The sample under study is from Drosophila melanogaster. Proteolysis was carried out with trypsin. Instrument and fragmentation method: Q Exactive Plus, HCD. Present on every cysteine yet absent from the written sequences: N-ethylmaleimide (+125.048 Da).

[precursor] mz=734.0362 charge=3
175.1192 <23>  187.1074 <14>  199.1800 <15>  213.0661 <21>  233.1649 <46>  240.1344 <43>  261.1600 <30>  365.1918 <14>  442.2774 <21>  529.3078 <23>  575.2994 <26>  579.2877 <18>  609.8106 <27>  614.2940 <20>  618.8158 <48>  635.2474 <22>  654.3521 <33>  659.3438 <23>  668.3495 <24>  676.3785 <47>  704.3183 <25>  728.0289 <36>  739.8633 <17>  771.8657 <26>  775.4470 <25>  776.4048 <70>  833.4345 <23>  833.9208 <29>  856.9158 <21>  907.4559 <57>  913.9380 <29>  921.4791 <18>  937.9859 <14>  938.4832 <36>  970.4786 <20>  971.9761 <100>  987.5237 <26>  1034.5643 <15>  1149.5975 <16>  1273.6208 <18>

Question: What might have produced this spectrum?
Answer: EKEFDFRFNPDVFSPGIR (fairly high, 90%)

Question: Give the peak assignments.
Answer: y16^2 = 971.9761 | y13^2 = 776.4048 | y15^2 = 907.4559 | y6 = 676.3785 | b2-H2O = 240.1344 | precursor-H2O^3 = 728.0289 | y14^2 = 833.9208 | y9 = 987.5237 | y7 = 775.4470 | b11-H2O^2 = 704.3183 | y1 = 175.1192 | y5 = 529.3078 | y4 = 442.2774
Apparently also in the isolation window: GAVHDVKDVLDSVL (2+, m/z 733.90): b4 = 365.1918 | b6 = 579.2877 | b9 = 921.4791 | b10 = 1034.5643 | b11 = 1149.5975